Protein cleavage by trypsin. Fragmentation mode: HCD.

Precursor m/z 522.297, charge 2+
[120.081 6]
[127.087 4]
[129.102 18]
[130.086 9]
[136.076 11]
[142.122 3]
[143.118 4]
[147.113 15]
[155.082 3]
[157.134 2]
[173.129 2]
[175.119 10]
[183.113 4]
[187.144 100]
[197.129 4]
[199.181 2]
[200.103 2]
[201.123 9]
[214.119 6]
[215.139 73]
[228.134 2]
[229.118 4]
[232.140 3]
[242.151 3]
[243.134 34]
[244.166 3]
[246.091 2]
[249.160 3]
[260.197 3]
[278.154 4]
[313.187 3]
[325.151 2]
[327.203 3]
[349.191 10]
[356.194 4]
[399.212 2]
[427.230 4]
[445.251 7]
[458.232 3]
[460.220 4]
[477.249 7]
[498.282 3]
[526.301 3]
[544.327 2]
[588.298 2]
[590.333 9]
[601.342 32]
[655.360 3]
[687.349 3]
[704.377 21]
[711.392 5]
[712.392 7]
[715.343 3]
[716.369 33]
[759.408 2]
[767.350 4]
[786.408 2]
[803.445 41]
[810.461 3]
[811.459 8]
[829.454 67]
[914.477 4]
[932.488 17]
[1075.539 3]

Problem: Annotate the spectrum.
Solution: 175.119 = y1, 232.140 = y2, 445.251 = y4, 601.342 = y6, 716.369 = y7, 829.454 = y8, 215.139 = b2, 197.129 = b2-H2O, 187.144 = a2, 201.123 = LD-CO internal, 214.119 = VN internal, 229.118 = LD internal, 313.187 = VNV internal

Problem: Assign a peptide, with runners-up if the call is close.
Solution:
1) TILDGVNVGR: near certain

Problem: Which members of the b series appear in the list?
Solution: b2.